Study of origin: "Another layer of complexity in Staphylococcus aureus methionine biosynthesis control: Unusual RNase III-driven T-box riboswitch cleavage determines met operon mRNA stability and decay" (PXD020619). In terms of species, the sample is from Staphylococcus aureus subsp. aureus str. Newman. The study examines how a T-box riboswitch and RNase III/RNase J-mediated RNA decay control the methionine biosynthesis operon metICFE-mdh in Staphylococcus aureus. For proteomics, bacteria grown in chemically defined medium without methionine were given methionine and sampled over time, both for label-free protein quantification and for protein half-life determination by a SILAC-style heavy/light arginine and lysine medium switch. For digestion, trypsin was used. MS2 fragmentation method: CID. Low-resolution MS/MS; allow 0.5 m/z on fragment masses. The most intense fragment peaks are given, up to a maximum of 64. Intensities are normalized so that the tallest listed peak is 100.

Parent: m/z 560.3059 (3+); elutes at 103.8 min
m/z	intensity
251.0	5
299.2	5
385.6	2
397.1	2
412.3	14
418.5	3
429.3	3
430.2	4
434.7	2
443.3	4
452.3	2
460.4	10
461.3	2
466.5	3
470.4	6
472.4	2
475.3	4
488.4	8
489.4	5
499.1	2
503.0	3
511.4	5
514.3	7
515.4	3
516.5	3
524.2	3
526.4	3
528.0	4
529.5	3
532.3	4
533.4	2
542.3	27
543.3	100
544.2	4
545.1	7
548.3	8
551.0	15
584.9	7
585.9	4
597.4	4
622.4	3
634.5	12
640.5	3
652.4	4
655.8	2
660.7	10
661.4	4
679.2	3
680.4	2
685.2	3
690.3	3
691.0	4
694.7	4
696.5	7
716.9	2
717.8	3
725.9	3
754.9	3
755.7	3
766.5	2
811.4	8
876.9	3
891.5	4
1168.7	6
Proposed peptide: IAQVNAVDLDEVLNR(+10)
Chance of being right: 0.99
Chemical formula: C65[13C]6H121N17[15N]4O25; Bond coverage: 7 of 14; Protein match: Probable manganese-dependent inorganic pyrophosphatase (ppaC, P65752); Protein positions: 216-230; Neutral mass: 1677.896 Da; Order not fixed by the main ion series: I1-N5, L9-D10, V12-L13, N14-R15
Fragment ions: 299.2 -> y2 +NR(+10), 640.5 -> y5 +EVL, 542.3 -> y9++, 526.4 -> b5, 597.4 -> b6 +A, 696.5 -> b7 +V, 811.4 -> b8 +D, 1168.7 -> b11 +LDE, 584.9 -> b11++, 691.0 -> b13++ +VL, 622.4 -> y5-H2O, 412.3 -> y3 or b4, 634.5 -> y11++ or b12++